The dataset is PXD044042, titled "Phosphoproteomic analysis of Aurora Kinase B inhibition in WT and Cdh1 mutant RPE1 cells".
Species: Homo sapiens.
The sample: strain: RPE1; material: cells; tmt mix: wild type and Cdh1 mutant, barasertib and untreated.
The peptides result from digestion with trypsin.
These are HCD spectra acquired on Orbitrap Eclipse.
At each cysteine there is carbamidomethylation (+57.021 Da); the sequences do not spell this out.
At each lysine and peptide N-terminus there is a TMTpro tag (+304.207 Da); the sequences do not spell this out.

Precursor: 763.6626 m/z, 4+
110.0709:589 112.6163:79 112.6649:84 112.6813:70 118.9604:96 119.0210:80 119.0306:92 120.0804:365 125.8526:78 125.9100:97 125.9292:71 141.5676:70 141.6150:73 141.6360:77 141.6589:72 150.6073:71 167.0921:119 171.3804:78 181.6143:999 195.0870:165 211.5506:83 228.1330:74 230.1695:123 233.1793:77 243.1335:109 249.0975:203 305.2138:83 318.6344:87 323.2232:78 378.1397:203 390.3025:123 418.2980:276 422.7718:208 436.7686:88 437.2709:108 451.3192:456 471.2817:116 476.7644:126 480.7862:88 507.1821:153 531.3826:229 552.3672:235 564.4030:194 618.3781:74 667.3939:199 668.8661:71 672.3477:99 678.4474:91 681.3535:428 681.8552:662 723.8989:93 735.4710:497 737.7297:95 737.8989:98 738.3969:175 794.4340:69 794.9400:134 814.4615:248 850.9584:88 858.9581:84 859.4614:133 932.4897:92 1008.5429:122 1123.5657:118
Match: LLFGHSTEGDILELVDGHFDTK, probability 99%
Theoretical neutral mass: 3050.6210 Da
Mass error: +0.1 ppm
Share of listed intensity explained: 56%
From protein: Enolase-phosphatase E1 (ENOPH1, Q9UHY7)
Location: 162-183
Order not shown by the fragments: S6-D10, L14-V15, G17-H18
Peak assignments:
110.0709 imm(H)
120.0804 imm(F)
167.0921 int GH-CO
195.0870 int GH
243.1335 int LE
305.2138 cleaved tag
390.3025 a1
418.2980 b1
436.7686 b5(2+)
451.3192 y1
471.2817 b6-H2O(2+)
531.3826 b2
552.3672 y2
667.3939 y3
672.3477 b10-H2O(2+)
678.4474 b3
681.3535 b10(2+)
681.8552 b10(2+)+i
735.4710 b4
737.8989 b11(2+)
738.3969 b11(2+)+i
794.4340 b12(2+)
814.4615 y4
858.9581 b13(2+)
859.4614 b13(2+)+i
1008.5429 y6
1123.5657 y7